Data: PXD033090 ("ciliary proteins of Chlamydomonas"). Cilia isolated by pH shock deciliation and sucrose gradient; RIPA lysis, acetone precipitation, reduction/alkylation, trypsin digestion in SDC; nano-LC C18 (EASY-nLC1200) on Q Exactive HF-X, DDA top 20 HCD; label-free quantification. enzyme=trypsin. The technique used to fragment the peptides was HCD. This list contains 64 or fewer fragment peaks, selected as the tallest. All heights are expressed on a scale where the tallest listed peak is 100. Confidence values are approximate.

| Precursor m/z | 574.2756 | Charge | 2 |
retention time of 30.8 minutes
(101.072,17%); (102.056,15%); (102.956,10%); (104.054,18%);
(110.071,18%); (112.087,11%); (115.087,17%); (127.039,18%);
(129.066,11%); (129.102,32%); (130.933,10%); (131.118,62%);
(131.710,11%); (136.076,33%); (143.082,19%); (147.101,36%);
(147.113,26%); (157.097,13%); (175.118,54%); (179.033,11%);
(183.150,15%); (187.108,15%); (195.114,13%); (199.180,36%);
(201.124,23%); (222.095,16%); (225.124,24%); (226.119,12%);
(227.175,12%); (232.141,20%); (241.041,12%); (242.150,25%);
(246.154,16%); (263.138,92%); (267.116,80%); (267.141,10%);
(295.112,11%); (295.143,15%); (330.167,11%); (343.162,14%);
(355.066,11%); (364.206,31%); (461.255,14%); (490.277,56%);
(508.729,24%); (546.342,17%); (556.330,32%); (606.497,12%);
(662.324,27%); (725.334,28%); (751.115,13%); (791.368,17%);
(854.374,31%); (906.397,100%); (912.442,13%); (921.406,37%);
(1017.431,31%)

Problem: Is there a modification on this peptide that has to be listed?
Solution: None.

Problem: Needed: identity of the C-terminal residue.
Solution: Arginine (R)

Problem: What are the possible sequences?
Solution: LQDEGDMLAR, probability 0.99

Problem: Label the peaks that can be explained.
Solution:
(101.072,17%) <Q immonium>; (102.056,15%) <E immonium>; (102.956,10%) <unknown>; (104.054,18%) <M immonium>;
(110.071,18%) <unknown>; (112.087,11%) <R-NH3 immonium>; (115.087,17%) <unknown>; (127.039,18%) <unknown>;
(129.066,11%) <unknown>; (129.102,32%) <unknown>; (130.933,10%) <unknown>; (131.118,62%) <unknown>;
(131.710,11%) <unknown>; (136.076,33%) <unknown>; (143.082,19%) <unknown>; (147.101,36%) <unknown>;
(147.113,26%) <unknown>; (157.097,13%) <unknown>; (175.118,54%) <y1>; (179.033,11%) <unknown>;
(183.150,15%) <unknown>; (187.108,15%) <unknown>; (195.114,13%) <unknown>; (199.180,36%) <unknown>;
(201.124,23%) <unknown>; (222.095,16%) <unknown>; (225.124,24%) <b2-NH3>; (226.119,12%) <unknown>;
(227.175,12%) <unknown>; (232.141,20%) <unknown>; (241.041,12%) <unknown>; (242.150,25%) <b2>;
(246.154,16%) <y2>; (263.138,92%) <unknown>; (267.116,80%) <unknown>; (267.141,10%) <unknown>;
(295.112,11%) <unknown>; (295.143,15%) <unknown>; (330.167,11%) <unknown>; (343.162,14%) <unknown>;
(355.066,11%) <unknown>; (364.206,31%) <unknown>; (461.255,14%) <unknown>; (490.277,56%) <y4>;
(508.729,24%) <y9-H2O²⁺>; (546.342,17%) <unknown>; (556.330,32%) <unknown>; (606.497,12%) <unknown>;
(662.324,27%) <y6>; (725.334,28%) <unknown>; (751.115,13%) <unknown>; (791.368,17%) <y7>;
(854.374,31%) <unknown>; (906.397,100%) <y8>; (912.442,13%) <unknown>; (921.406,37%) <unknown>;
(1017.431,31%) <y9-NH3>

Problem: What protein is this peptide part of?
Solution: Outer dynein arm protein 1 (ODA1, A8JF70), residues 76 to 85.